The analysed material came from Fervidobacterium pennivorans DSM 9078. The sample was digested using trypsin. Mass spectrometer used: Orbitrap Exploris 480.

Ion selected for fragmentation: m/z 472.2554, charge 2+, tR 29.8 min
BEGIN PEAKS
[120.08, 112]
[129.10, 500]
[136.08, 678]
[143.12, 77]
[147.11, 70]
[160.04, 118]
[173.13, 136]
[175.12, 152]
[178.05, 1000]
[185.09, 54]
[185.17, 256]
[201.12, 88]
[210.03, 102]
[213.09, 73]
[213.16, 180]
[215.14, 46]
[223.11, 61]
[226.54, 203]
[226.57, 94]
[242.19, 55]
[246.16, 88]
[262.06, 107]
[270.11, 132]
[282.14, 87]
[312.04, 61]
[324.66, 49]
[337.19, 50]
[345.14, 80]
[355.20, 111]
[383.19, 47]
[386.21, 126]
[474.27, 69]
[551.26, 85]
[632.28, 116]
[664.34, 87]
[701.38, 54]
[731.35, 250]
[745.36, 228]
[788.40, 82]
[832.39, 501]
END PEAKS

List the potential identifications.
LVVC[Carbamidomethyl]PEAR
Match confidence: good

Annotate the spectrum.
y1 175.12; y2 246.16; y5 632.28; y6 731.35; b2 213.16; a2 185.17

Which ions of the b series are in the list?
b2.

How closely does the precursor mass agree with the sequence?
Taking 472.2551 as the calculated m/z, the error equals +0.6 ppm.

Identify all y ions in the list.
y1, y2, y5 and y6.